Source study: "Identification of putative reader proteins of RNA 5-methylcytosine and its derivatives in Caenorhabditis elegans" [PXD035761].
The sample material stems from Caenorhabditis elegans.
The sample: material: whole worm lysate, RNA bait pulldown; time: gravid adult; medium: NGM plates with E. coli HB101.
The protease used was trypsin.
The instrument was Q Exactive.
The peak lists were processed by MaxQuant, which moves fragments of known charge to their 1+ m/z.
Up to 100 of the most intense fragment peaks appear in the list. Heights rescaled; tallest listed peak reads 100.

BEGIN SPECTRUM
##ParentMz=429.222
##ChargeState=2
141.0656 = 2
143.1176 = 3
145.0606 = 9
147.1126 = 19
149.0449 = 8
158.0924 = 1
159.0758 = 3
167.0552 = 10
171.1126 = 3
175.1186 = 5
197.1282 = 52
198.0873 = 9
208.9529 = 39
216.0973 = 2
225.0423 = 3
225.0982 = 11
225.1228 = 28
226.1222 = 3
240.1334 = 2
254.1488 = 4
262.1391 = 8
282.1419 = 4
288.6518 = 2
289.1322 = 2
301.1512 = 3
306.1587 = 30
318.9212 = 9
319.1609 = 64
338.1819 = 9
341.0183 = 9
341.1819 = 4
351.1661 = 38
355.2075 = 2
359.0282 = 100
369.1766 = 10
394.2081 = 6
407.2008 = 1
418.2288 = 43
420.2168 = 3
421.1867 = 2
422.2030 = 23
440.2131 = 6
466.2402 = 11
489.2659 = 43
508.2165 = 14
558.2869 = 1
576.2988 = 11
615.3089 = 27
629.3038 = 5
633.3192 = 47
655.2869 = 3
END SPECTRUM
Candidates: {"(pyro)-QLGSAVGDK": 0.99}
PTMs: cyclisation to pyroglutamate on the N-terminus
Chemical formula: C36H60N10O14
Bonds covered: 7 of 8
Protein: Nuclear anchorage protein 1 (anc-1, Q9N4M4)
Precursor neutral mass: 856.429 Da
Assignments:
- 319.1609: y3
- 197.1282: a2
- 633.3192: y7
- 489.2659: y5
- 418.2288: y4
- 351.1661: b4-H2O
- 225.1228: b2
- 615.3089: y7-H2O
- 422.2030: b5-H2O
- 147.1126: y1
- 576.2988: y6
- 369.1766: b4
- 145.0606: internal GS
- 198.0873: internal GSA-H2O
- 262.1391: y2
- 440.2131: b5
- 282.1419: b3
- 254.1488: a3
- 341.1819: a4
- 159.0758: internal SA
- 420.2168: parent-H2O 2+
- 143.1176: internal LG-CO
- 301.1512: y3-H2O
- 171.1126: internal LG
- 216.0973: internal GSA
- 288.6518: y6 2+
- 141.0656: internal SA-H2O
- 558.2869: y6-H2O